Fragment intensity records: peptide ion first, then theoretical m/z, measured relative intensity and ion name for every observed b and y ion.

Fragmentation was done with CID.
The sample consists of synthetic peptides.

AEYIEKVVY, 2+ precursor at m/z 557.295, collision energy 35
182.081;274 "y1"|201.087;76 "b2"|281.150;188 "y2"|319.181;13 "y5²⁺"|
364.150;86 "b3"|375.723;4 "y6²⁺"|380.218;12 "y3"|417.224;43 "b7²⁺"|
457.255;151 "y7²⁺"|466.758;260 "b8²⁺"|477.234;89 "b4"|508.313;50 "y4"|
521.776;14 "y8²⁺"|606.277;37 "b5"|637.356;141 "y5"|734.372;30 "b6"|
750.440;113 "y6"|833.440;360 "b7"|913.503;247 "y7"|932.509;1000 "b8"

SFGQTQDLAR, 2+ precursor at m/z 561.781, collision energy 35
175.119;57 "y1"|235.108;288 "b2"|246.156;127 "y2"|292.129;54 "b3"|
352.190;6 "y6²⁺"|359.240;89 "y3"|416.220;29 "y7²⁺"|420.188;163 "b4"|
444.730;206 "y8²⁺"|474.267;172 "y4"|518.265;85 "y9²⁺"|521.235;86 "b5"|
602.326;261 "y5"|649.294;65 "b6"|703.373;658 "y6"|764.321;52 "b7"|
831.432;91 "y7"|877.405;69 "b8"|888.453;1000 "y8"|948.442;76 "b9"

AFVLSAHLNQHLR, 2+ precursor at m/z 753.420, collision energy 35
219.113;44 "b2"|288.203;111 "y2"|318.181;159 "b3"|420.242;5 "b8²⁺"|
425.262;169 "y3"|431.265;45 "b4"|459.257;144 "y7²⁺"|477.264;25 "b9²⁺"|
494.775;47 "y8²⁺"|518.297;54 "b5"|538.291;316 "y9²⁺"|541.293;7 "b10²⁺"|
553.320;150 "y4"|589.334;85 "b6"|594.833;457 "y10²⁺"|609.823;18 "b11²⁺"|
644.368;591 "y11²⁺"|666.365;62 "b12²⁺"|667.363;618 "y5"|717.902;72 "y12²⁺"|
726.393;415 "b7"|780.448;578 "y6"|839.477;277 "b8"|917.506;1000 "y7"|
953.520;97 "b9"|988.544;416 "y8"|1075.576;689 "y9"|1081.579;148 "b10"|
1188.660;209 "y10"|1218.638;124 "b11"|1287.728;56 "y11"|1331.722;213 "b12"

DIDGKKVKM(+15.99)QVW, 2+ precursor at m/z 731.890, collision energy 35
205.097;3 "y1"|229.118;15 "b2"|304.166;31 "y2"|329.182;3 "b6²⁺"|
344.145;10 "b3"|401.167;16 "b4"|432.224;20 "y3"|467.763;28 "y7²⁺"|
516.281;421 "b9²⁺"|529.262;37 "b5"|560.321;446 "y9²⁺"|579.260;46 "y4"|
580.311;81 "b10²⁺"|617.834;356 "y10²⁺"|629.845;1000 "b11²⁺"|657.357;80 "b6"|
674.376;828 "y11²⁺"|707.354;132 "y5"|756.425;72 "b7"|806.423;76 "y6"|
884.520;73 "b8"|934.518;113 "y7"|1031.555;56 "b9"|1062.613;17 "y8"|
1119.634;12 "y9"|1159.614;18 "b10"|1234.661;37 "y10"|1258.682;8 "b11"

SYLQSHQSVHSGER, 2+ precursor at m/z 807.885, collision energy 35
251.103;73 "b2"|304.162;14 "y2"|361.183;98 "y3"|364.187;84 "b3"|
448.215;462 "y4"|450.220;15 "y8²⁺"|466.217;9 "b8²⁺"|492.245;30 "b4"|
518.750;151 "y9²⁺"|562.266;185 "y10²⁺"|579.277;68 "b5"|584.281;46 "b10²⁺"|
585.274;891 "y5"|626.295;142 "y11²⁺"|627.797;4 "b11²⁺"|682.837;1000 "y12²⁺"|
684.342;350 "y6"|716.336;231 "b6"|720.829;26 "b13²⁺"|764.369;65 "y13²⁺"|
771.374;913 "y7"|844.395;413 "b7"|899.433;664 "y8"|931.427;169 "b8"|
1030.495;293 "b9"|1036.492;616 "y9"|1123.524;712 "y10"|1167.554;304 "b10"|
1251.583;179 "y11"|1254.586;110 "b11"|1311.608;6 "b12"|1364.667;23 "y12"|
1440.650;130 "b13"

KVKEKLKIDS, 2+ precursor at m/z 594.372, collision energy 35
221.077;18 "y2"|228.171;36 "b2"|288.174;3 "y5²⁺"|307.205;2 "b5²⁺"|
334.161;29 "y3"|352.221;5 "y6²⁺"|356.266;41 "b3"|427.795;75 "b7²⁺"|
462.256;93 "y4"|480.790;112 "y8²⁺"|484.337;403 "b8²⁺"|485.308;64 "b4"|
530.324;189 "y9²⁺"|541.850;1000 "b9²⁺"|575.340;77 "y5"|613.403;44 "b5"|
703.435;86 "y6"|726.487;90 "b6"|832.477;117 "y7"|854.582;122 "b7"|
960.572;197 "y8"|967.666;27 "b8"|1059.641;81 "y9"|1082.693;2 "b9"

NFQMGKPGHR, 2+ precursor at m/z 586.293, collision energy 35
175.119;148 "y1"|262.119;111 "b2"|312.178;86 "y2"|326.188;228 "y6²⁺"|
369.199;102 "y3"|390.177;349 "b3"|402.197;42 "b7²⁺"|430.708;96 "b8²⁺"|
455.737;469 "y8²⁺"|466.252;1000 "y4"|499.237;165 "b9²⁺"|521.218;365 "b4"|
529.272;812 "y9²⁺"|594.347;59 "y5"|651.369;384 "y6"|706.334;131 "b6"|
782.409;344 "y7"|803.387;53 "b7"|860.408;78 "b8"|910.468;200 "y8"|
997.467;196 "b9"|1057.536;56 "y9"

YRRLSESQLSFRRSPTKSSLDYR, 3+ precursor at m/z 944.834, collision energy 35
320.172;22 "b2"|338.182;388 "y2"|403.219;4 "b6²⁺"|453.209;7 "y3"|
476.273;23 "b3"|485.254;4 "y8²⁺"|566.293;4 "y4"|577.296;6 "y10²⁺"|
589.357;7 "b4"|653.325;13 "y5"|655.347;26 "y11²⁺"|676.389;20 "b5"|
733.397;6 "y12²⁺"|740.357;36 "y6"|762.408;28 "b12²⁺"|805.432;94 "b6"|
840.458;107 "b13²⁺"|850.447;19 "y14²⁺"|868.452;27 "y7"|883.974;26 "b14²⁺"|
969.500;6 "y8"|971.019;13 "y16²⁺"|1014.535;81 "y17²⁺"|1020.522;9 "b8"|
1047.072;26 "b17²⁺"|1066.553;43 "y9"|1090.588;8 "b18²⁺"|1133.606;21 "b9"|
1134.104;21 "b19²⁺"|1153.585;57 "y10"|1179.114;42 "y20²⁺"|1190.646;55 "b20²⁺"|
1220.638;3 "b10"|1248.159;1000 "b21²⁺"|1257.165;68 "y21²⁺"|1309.686;12 "y11"|
1329.691;66 "b22²⁺"|1367.707;4 "b11"|1465.787;2 "y12"|1523.808;7 "b12"|
1612.855;2 "y13"|1766.941;2 "b14"|1812.972;3 "y15"

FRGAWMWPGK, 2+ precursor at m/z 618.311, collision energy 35
204.134;44 "y2"|301.187;541 "y3"|304.177;38 "b2"|361.198;11 "b3"|
375.181;9 "b6²⁺"|402.697;19 "y6²⁺"|432.235;35 "b4"|438.215;8 "y7²⁺"|
468.221;35 "b7²⁺"|487.266;124 "y4"|516.747;30 "b8²⁺"|544.777;41 "y9²⁺"|
545.258;65 "b9²⁺"|749.355;249 "b6"|804.386;45 "y6"|875.423;12 "y7"|
932.445;48 "y8"|935.435;1000 "b7"|1032.487;16 "b8"|1088.546;36 "y9"|
1089.509;87 "b9"